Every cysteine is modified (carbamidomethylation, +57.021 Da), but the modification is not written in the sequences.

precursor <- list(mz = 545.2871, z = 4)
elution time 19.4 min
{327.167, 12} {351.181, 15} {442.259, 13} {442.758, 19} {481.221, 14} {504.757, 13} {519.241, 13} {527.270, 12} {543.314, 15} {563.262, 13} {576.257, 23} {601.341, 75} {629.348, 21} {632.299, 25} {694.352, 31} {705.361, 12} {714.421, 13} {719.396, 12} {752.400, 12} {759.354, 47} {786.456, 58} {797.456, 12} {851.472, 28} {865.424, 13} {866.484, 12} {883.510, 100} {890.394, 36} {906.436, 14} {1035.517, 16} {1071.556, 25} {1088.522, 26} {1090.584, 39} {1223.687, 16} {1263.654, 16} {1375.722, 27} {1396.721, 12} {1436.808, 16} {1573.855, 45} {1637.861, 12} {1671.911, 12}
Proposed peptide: PVGSTVHNVEM(ox)KPGKGGQLAR
P(correct): 55%
Interpreted peaks:
m/z 442.259: y9^2+
m/z 601.341: y6
m/z 786.456: y8
m/z 866.484: y9-NH3
m/z 883.510: y9
m/z 1223.687: y12-CH4SO
m/z 1573.855: y15-CH4SO
m/z 1637.861: y15

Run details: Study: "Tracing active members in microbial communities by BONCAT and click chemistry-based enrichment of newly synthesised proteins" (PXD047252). The study covers Saccharomyces cerevisiae and Escherichia coli str. K-12 substr. W3110. Conditions of this sample: extract: newly synthesised protein eluate (amino acid-blocked streptavidin beads). The digesting enzyme was trypsin. Spectra from Bruker Daltonics timsTOF series.